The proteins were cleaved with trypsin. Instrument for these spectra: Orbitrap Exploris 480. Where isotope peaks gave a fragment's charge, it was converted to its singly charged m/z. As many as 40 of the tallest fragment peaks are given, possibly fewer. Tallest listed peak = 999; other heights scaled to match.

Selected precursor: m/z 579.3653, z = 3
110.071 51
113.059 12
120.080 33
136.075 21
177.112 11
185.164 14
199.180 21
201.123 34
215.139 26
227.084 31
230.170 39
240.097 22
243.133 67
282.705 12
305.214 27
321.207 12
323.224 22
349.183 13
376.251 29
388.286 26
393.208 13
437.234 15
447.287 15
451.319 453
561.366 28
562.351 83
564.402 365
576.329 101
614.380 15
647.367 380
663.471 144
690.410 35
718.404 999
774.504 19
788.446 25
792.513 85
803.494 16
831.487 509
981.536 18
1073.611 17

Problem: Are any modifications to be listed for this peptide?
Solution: Yes. Modification list: a TMTpro tag on the N-terminus and a TMTpro tag on K11.

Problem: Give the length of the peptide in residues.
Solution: 11 residues long.

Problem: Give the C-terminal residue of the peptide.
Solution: The residue is lysine (K).

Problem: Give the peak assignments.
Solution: y1 +K(tmtpro) (451.319), y2 +I (564.402), y2++ (282.705), y3 +V (663.471), y4 +E (792.513), b1 +(tmtpro)-A (376.251), b2 +A (447.287), b3 +E (576.329), b4 +A (647.367), b5 +A (718.404), b6 +I (831.487), b8 +IE (1073.611), y4-H2O (774.504), a5 (690.410), a6 (803.494), int. IE-CO (215.139), int. IE (243.133), whole tag (305.214)

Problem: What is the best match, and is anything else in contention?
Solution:
* (tmtpro)-AAEAAIIEVIK(tmtpro) (99%)

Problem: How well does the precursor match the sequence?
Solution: From the calculated m/z, 579.3653, an error of 0.0 ppm follows.

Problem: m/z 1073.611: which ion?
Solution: m/z: 1073.611 | Ion: b8 | Description: the first 8 residues (AAEAAIIE), charge 1+